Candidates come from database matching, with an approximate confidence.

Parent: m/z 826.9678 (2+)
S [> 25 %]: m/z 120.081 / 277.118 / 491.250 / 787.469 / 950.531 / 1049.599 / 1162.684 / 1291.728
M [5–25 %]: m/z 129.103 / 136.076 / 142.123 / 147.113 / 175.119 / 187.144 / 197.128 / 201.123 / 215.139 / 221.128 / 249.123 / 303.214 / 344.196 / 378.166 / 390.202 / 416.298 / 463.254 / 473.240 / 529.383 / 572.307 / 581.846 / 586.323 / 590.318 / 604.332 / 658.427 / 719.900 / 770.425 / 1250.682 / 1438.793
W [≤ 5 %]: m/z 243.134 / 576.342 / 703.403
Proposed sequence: ITFELVYEELLKR
Estimated probability: 99%
Calculated mass: 1651.9185 Da
Precursor mass error: +1.5 ppm
Share of listed intensity explained: 93%
Cleavages seen: 12 of 12
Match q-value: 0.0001
Source protein: Inter-alpha-trypsin inhibitor heavy chain H4 (ITIH4, Q14624)
Species: Homo sapiens
Matched peaks:
Imm-F 120.081
Imm-Y 136.076
y1 175.119
a2 187.144
b2-H2O 197.128
b2 215.139
internal-TF-CO 221.128
internal-EL 243.134
internal-TF 249.123
internal-FE 277.118
y2 303.214
b3-H2O 344.196
internal-TFE 378.166
internal-FEL 390.202
y3 416.298
a4 463.254
b4-H2O 473.240
b4 491.250
y4 529.383
a5 576.342
y9 2+ 581.846
b5-H2O 586.323
b5 604.332
y5 658.427
b6 703.403
y11 2+ 719.900
y12 2+ 770.425
y6 787.469
y7 950.531
y8 1049.599
y9 1162.684
y10 1291.728
y11 1438.793

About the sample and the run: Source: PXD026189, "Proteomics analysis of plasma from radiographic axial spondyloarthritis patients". Organism of origin: Homo sapiens. Recorded for this sample: material: depleted plasma; treatment: adalimumab; clinical group: axial spondyloarthritis, responder. Digestion was done with trypsin. Recorded on Q Exactive HF.